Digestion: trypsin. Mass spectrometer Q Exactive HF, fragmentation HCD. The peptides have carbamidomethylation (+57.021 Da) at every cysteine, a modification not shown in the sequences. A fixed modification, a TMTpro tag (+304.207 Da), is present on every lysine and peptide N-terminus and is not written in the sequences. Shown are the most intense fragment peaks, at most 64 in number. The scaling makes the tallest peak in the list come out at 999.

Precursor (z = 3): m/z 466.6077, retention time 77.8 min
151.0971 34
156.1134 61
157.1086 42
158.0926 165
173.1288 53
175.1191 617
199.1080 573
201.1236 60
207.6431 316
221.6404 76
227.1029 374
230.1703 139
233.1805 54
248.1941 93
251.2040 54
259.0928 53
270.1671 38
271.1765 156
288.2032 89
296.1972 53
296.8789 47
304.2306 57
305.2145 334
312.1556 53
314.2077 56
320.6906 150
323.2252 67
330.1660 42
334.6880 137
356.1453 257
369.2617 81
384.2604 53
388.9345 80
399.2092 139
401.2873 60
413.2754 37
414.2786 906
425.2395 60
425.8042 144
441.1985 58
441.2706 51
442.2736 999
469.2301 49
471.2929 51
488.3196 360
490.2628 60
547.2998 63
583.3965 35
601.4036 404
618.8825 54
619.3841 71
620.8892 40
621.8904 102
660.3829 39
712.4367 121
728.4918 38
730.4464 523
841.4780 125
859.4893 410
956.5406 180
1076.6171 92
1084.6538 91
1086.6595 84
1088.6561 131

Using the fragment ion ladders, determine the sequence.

The precursor, m/z 466.6077 with charge state 3+, has neutral mass 1396.801 Da.

Take water plus a proton (19.018) as the start and read the y series from the C-terminus:
y1 175.1191: +156.1013 = R
y2 288.2032: +113.0841 = L/I
y3 401.2873: +113.0841 = L/I
y4 488.3196: +87.0323 = S
y5 601.4036: +113.0840 = L/I
y6 730.4464: +129.0428 = E
y7 859.4893: +129.0429 = E
y8 956.5406: +97.0513 = P
Delta mass, final y ion to intact peptide (MH+): 441.27 = H with the terminal +304.21

The matching sequence is HPEELSLLR, which has a calculated mass of 1396.800 Da. The masses do not tell L from I, so that choice is not read from the ladders.

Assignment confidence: confident
Peak annotations: 157.1086: y1-H2O; 158.0926: y1-NH3; 173.1288: internal LS-CO; 175.1191: y1; 199.1080: internal PE-CO; 201.1236: internal LS; 221.6404: b1²⁺; 227.1029: internal PE; 259.0928: internal EE; 270.1671: b2²⁺; 271.1765: y2-NH3; 288.2032: y2; 296.1972: internal LSL-H2O; 305.2145: tag ion; 312.1556: internal ELS-H2O; 314.2077: internal LSL; 330.1660: internal ELS; 334.6880: b3²⁺; 356.1453: internal PEE; 384.2604: y3-NH3; 399.2092: b4²⁺; 401.2873: y3; 414.2786: a1; 442.2736: b1; 469.2301: internal PEEL; 471.2929: y4-NH3; 488.3196: y4; 490.2628: b6-H2O²⁺; 583.3965: y5-H2O; 601.4036: y5; 712.4367: y6-H2O; 730.4464: y6; 841.4780: y7-H2O; 859.4893: y7; 956.5406: y8